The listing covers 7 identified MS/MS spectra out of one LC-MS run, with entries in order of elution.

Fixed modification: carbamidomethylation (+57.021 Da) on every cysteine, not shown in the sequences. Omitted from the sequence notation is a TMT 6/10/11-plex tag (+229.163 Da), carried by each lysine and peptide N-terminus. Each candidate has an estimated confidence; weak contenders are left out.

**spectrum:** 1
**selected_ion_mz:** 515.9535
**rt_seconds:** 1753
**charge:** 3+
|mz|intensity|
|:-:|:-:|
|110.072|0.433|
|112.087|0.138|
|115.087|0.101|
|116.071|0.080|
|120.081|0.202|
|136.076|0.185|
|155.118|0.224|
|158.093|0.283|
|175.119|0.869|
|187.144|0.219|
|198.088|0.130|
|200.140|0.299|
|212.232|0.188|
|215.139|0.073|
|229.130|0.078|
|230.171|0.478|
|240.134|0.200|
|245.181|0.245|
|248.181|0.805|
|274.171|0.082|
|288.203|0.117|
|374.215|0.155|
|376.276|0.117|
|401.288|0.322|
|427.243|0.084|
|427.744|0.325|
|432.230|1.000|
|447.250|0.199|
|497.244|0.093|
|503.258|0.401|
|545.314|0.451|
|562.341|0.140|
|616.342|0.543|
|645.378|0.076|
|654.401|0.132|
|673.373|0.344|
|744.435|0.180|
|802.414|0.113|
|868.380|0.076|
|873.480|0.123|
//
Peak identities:
- y1, 175.119
- whole tag, 230.171
- y1-NH3, 158.093
- y7, 744.435
- imm. R-NH3, 112.087
- y8, 873.480
- y2, 288.203
- b5, 802.414
Proposed peptide: ERASEVANATLR (probable, 90%)

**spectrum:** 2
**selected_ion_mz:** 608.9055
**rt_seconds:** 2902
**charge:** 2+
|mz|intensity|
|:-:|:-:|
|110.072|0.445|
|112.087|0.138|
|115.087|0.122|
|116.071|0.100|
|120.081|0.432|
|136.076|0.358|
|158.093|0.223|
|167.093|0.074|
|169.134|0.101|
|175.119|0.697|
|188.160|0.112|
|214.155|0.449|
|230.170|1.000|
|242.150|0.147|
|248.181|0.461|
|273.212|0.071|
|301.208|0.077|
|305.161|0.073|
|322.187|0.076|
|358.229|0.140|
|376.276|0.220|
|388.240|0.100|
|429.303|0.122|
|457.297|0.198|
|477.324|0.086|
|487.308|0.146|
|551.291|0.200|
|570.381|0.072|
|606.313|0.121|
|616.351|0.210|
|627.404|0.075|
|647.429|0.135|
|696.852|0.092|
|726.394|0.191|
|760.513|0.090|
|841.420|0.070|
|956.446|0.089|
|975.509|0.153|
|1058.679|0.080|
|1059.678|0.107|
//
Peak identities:
- whole tag, 230.170
- y1, 376.276
- b3, 457.297
- b2, 358.229
- y4, 647.429
- a3, 429.303
- y5, 760.513
- y2, 477.324
- b1, 301.208
- b5, 627.404
- b4, 570.381
- a1, 273.212
Proposed peptide: AGVIGLTK (confident, 99%)
Further peaks fit a co-eluting peptide: GTVEVRDDYQLFR, 3+, precursor 609.66. Ions: y1 175.119, y2 322.187, b2 388.240, b3 487.308, b4 616.351, y5 726.394, y6 841.420, y7 956.446

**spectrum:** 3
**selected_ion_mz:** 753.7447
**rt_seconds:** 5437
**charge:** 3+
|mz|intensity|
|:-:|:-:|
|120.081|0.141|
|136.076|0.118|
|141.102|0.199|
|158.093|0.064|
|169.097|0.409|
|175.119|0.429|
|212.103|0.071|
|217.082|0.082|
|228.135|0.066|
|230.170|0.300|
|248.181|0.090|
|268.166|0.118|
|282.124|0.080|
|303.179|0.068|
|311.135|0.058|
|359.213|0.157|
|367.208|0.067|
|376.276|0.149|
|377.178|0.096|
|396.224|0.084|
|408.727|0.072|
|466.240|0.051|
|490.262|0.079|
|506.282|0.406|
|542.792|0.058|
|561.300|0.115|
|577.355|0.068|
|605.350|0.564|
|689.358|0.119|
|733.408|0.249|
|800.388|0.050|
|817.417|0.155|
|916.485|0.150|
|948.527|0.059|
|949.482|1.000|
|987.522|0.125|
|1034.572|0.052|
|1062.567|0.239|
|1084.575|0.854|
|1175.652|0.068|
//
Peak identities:
- b6, 949.482
- y10, 1084.575
- b3, 605.350
- y1, 175.119
- internal-PA, 169.097
- b2, 506.282
- whole tag, 230.170
- b4, 733.408
- b7, 1062.567
- internal-PA-CO, 141.102
- b1, 359.213
- y7, 817.417
- y8, 916.485
- imm. F, 120.081
- y9, 987.522
- y6, 689.358
- internal-PAV, 268.166
- y5, 561.300
- y3, 377.178
- internal-PAVQ, 396.224
- internal-TD, 217.082
- y4, 490.262
- b8, 1175.652
- a3, 577.355
- internal-VQ, 228.135
- y1-NH3, 158.093
- y10++, 542.792
- a7, 1034.572
- y7-NH3, 800.388
Proposed peptide: EFVQTDLLPAVQQALSDR (confident, 99%)

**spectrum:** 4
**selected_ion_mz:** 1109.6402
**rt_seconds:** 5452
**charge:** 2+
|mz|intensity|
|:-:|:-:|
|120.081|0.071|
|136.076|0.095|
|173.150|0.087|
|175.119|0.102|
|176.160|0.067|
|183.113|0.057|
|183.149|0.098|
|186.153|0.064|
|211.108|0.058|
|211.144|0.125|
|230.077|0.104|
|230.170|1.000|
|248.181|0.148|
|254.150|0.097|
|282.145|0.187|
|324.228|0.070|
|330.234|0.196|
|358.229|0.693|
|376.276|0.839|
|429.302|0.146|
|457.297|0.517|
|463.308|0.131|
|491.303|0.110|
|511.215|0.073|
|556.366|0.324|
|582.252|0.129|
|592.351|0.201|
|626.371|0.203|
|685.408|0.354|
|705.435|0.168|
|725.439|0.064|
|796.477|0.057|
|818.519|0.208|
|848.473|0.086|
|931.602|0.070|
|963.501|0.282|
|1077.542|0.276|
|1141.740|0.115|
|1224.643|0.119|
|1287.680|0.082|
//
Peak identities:
- whole tag, 230.170
- y1, 376.276
- b1, 358.229
- b2, 457.297
- b4, 685.408
- b3, 556.366
- b6, 963.501
- b7, 1077.542
- y5, 818.519
- y3, 592.351
- a1, 330.234
- y4, 705.435
- a2, 429.302
- internal-PL, 211.144
- y8, 1141.740
- y2, 491.303
- internal-DN, 230.077
- internal-PL-CO, 183.149
- imm. Y, 136.076
- b5, 848.473
- b9, 1287.680
- internal-PLI, 324.228
- y6, 931.602
Proposed peptide: QVVEYDNPLILLTDK (confident, 99%)

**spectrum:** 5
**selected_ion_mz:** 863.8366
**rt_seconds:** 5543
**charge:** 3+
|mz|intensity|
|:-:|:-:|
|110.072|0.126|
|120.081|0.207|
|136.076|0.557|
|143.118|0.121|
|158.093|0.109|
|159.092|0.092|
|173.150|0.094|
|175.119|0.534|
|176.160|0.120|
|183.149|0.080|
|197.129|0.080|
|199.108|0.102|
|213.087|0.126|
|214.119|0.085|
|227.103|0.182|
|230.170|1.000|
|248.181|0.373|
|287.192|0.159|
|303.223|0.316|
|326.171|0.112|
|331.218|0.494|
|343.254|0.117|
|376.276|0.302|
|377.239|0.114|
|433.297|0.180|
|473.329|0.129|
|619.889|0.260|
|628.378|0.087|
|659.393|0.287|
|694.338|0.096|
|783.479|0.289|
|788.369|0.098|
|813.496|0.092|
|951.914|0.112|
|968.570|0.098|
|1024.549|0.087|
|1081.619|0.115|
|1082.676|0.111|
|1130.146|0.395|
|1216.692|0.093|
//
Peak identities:
- whole tag, 230.170
- y1, 175.119
- b1, 331.218
- y23++, 1130.146
- a1, 303.223
- y16++, 783.479
- y13++, 619.889
- y22++, 1081.619
- y12, 1082.676
- y1-NH3, 158.093
- y20++, 968.570
- y9, 813.496
- b8, 1024.549
Proposed peptide: TPPELAADIVDRGIVLAGGGALVR (probable, 90%)

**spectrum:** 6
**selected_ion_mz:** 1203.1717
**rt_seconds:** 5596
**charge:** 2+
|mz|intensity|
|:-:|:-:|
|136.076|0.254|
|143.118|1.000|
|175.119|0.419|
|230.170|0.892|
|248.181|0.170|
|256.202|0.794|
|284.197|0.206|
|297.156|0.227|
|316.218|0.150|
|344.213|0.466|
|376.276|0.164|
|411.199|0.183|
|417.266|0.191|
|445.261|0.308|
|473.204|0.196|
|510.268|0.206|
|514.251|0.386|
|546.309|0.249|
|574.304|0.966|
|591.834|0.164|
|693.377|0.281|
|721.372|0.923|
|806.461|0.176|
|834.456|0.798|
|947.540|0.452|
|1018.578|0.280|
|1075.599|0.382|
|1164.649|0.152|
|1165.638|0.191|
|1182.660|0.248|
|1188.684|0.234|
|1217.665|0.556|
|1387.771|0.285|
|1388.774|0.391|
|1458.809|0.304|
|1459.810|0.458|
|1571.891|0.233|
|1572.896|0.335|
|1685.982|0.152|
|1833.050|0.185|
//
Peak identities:
- b3, 574.304
- b4, 721.372
- whole tag, 230.170
- b5, 834.456
- y11, 1217.665
- b1, 344.213
- y14 isotope, 1459.810
- b6, 947.540
- y1, 175.119
- y13 isotope, 1388.774
- b8, 1075.599
- y15 isotope, 1572.896
- b2, 445.261
- y14, 1458.809
- y13, 1387.771
- a4, 693.377
- b7, 1018.578
- imm. Y, 136.076
- a3, 546.309
- b9, 1188.684
- y15, 1571.891
- internal-PAQ, 297.156
- internal-PAQNV, 510.268
- a2, 417.266
- internal-PAQN, 411.199
- a5, 806.461
- a1, 316.218
Proposed peptide: NTEFLLAGLPAQNVLLYGSR (confident, 99%)

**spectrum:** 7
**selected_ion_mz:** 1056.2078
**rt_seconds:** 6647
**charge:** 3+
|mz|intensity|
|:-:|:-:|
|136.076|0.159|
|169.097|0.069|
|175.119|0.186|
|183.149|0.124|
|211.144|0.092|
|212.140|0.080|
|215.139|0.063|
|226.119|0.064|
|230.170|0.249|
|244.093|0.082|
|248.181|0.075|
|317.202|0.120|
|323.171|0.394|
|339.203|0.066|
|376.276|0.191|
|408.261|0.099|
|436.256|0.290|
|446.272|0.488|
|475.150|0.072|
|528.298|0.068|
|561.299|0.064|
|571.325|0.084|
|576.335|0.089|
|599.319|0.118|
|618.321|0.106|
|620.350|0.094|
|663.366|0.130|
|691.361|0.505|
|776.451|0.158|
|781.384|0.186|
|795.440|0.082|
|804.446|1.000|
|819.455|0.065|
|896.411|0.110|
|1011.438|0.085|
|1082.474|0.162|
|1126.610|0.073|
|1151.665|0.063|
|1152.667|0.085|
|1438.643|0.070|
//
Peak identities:
- b6, 804.446
- b5, 691.361
- y4, 446.272
- internal-PPQ, 323.171
- internal-IPPQ, 436.256
- whole tag, 230.170
- y1, 175.119
- imm. Y, 136.076
- a6, 776.451
- a5, 663.366
- internal-IP-CO, 183.149
- b1, 317.202
- internal-PPQLY, 599.319
- internal-IP, 211.144
- internal-DQ, 244.093
- b9, 1126.610
- b4, 528.298
- internal-PQL, 339.203
- internal-PQ, 226.119
- internal-LT, 215.139
Proposed peptide: SPGGYIPPQLYLTLDQLADDYGNGTLR (probable, 90%)

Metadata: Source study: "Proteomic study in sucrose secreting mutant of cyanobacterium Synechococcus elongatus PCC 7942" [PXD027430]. The sample under study is from Synechococcus elongatus PCC 7942 = FACHB-805. Recorded for this sample: strain: PCC 7942. The protease used was trypsin. Recorded on Q Exactive HF.